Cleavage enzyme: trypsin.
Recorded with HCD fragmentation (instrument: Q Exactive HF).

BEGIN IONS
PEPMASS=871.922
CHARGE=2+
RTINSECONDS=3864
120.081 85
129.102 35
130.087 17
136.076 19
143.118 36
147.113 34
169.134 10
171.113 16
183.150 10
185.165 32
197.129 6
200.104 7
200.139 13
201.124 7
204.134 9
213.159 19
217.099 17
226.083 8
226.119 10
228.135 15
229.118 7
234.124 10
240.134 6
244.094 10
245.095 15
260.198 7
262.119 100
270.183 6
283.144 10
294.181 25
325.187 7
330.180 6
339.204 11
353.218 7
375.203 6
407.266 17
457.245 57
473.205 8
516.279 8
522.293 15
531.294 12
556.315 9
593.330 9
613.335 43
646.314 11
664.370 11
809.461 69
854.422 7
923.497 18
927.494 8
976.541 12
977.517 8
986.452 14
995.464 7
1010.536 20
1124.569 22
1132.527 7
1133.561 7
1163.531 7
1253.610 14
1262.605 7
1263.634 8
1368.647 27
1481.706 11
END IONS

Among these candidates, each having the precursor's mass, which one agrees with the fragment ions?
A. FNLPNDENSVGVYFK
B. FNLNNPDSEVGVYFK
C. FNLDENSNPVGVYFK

C, that is, FNLDENSNPVGVYFK. Matched b and y ions by option: 9 for A, 9 for B and 14 for C.

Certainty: 0.99
Assigned peaks: 120.081: imm F; 129.102: y1-18; 130.087: y1-17; 136.076: imm Y; 147.113: y1; 169.134: internal-PV-28; 197.129: internal-PV; 200.139: internal-NL-28; 201.124: internal-LD-28; 226.083: internal-EN-18; 228.135: internal-NL; 229.118: internal-LD; 234.124: a2; 244.094: internal-EN; 245.095: b2-17; 262.119: b2; 294.181: y2; 353.218: internal-PVGV; 375.203: b3; 457.245: y3; 473.205: b4-17; 516.279: internal-PVGVY; 556.315: y4; 613.335: y5; 809.461: y7; 923.497: y8; 1010.536: y9; 1124.569: y10; 1253.610: y11; 1368.647: y12; 1481.706: y13